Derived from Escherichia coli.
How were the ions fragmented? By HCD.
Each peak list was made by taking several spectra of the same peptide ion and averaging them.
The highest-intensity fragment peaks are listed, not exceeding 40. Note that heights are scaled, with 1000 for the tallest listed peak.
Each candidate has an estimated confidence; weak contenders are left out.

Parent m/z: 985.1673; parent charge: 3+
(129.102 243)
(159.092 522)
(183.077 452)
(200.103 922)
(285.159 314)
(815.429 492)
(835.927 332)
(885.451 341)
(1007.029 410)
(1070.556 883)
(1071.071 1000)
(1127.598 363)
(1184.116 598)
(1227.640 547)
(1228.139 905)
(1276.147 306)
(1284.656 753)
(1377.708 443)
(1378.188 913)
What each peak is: 159.092 -> imm W, 183.077 -> b2-NH3, 200.103 -> b2, 835.927 -> y14++, 885.451 -> y15++, 1070.556 -> y18++, 1071.071 -> y18++ isotope, 1184.116 -> y20++, 1227.640 -> y21++, 1228.139 -> y21++ isotope, 1276.147 -> y22-NH3++, 1284.656 -> y22++, 1377.708 -> y23++, 1378.188 -> y23++ isotope
Peptide candidates:
- AQWNSNIQELVNRLQNDQVLETANR (fairly confident)
PTMs: none | Formula: C124H201N41O43 | Theoretical neutral mass: 2952.4802 Da | Matched intensity: 83% | Order taken from the database: A1-Q2, N6-I7, Q8-L10, N12-R25